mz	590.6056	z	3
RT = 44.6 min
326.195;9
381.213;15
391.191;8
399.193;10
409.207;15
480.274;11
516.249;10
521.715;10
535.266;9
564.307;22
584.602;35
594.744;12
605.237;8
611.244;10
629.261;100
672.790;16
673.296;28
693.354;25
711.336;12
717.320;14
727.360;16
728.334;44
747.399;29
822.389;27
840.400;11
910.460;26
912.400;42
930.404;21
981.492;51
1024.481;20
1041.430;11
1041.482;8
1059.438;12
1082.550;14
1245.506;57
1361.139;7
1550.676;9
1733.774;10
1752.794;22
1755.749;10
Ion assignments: y5 (629.26) | y6 (728.33) | y7 (930.40) | y8 (1059.44) | y9²⁺ (594.74) | y10 (1245.51) | y11²⁺ (672.79) | b8 (840.40) | y5-H2O (611.24) | y7-H2O (912.40) | y8-H2O (1041.43) | y8-NH3²⁺ (521.72) | b4-NH3 (409.21) | b6-H2O (564.31) | b7-H2O (693.35) | b8-H2O (822.39) | b9-H2O (1024.48) | p-H2O³⁺ (584.60)
Top hit: QPTVVGEEW[Oxidation]VDDHSR
Reliability: 90%
PTMs: oxidation on W9; Share of listed intensity explained: 59%; Bonds covered: 7 of 14; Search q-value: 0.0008; Source protein: Cornulin (CRNN, Q9UBG3); Protein's organism: Homo sapiens; Measured neutral mass: 1768.795 Da

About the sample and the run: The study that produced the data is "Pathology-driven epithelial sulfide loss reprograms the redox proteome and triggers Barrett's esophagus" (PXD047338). The sample was taken from Homo sapiens. Biopsies lysed in HEN buffer with NBF-Cl; persulfidated proteins enriched (dimedone-based switch) or total proteome after methanol/chloroform precipitation; trypsin digestion, HLB desalting; nanoLC C18 gradient, timsTOF Pro 2 PASEF DDA; PEAKS Online. The sample: material: esophageal biopsy. The digestion used trypsin. Measured on timsTOF Pro 2.